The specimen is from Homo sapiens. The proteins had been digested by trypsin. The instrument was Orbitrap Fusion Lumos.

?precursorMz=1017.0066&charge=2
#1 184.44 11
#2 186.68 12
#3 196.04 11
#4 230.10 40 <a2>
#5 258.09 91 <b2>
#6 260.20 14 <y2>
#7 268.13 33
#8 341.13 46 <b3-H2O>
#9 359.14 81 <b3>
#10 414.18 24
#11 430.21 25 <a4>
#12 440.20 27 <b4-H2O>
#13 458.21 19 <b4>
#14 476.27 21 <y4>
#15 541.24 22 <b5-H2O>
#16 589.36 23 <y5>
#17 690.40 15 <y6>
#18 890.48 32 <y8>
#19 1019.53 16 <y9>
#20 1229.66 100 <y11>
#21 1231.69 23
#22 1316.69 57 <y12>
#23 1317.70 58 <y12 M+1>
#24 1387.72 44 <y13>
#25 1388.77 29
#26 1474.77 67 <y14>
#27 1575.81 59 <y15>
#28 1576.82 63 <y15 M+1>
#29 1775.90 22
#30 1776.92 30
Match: PC[Carbamidomethyl]TVTSASPLEEATLSELK (confidence 98%)
PTMs: carbamidomethylation on C2
Chemical formula: C86H145N21O33S
Share of listed intensity explained: 83%
Bond coverage: 13 of 18
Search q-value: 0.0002
Protein's organism: Homo sapiens
Measured neutral mass: 2031.999 Da
Peptide ends: one end was not made by the enzyme
Residues whose order the peaks leave open: P1-C2, P9-L10, E12-A13, S16-E17, L18-K19